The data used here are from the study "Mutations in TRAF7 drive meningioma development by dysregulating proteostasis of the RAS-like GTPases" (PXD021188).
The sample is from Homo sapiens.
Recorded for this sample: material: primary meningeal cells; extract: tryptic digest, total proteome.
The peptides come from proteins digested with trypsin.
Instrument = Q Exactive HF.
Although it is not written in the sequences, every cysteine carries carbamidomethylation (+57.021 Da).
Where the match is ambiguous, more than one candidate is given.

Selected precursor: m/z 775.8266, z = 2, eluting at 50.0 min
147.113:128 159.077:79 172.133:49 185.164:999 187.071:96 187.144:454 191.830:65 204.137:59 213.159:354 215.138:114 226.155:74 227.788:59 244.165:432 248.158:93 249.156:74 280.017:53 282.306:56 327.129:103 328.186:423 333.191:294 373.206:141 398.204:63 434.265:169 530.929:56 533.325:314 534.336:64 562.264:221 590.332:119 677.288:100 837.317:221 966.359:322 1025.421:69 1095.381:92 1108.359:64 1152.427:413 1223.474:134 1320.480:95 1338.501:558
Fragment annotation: 147.11 (y_1); 159.08 (int(GT)); 185.16 (a_2); 187.07 (int(DA)); 213.16 (b_2); 226.16 (y_2-H2O); 244.17 (y_2); 328.19 (b_3); 562.26 (y_5); 677.29 (y_6); 837.32 (y_7); 966.36 (y_8); 1152.43 (y_10); 1223.47 (y_11); 1320.48 (y_12-H2O); 1338.50 (y_12)
Proposed peptide: LVDAGEECDCGTPK
Probability: 0.99
PTMs: only the fixed ones
Formula: C61H99N17O26S2
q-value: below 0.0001
Protein's organism: Homo sapiens
Order taken from the database: L1-V2, G5-E6, C10-T12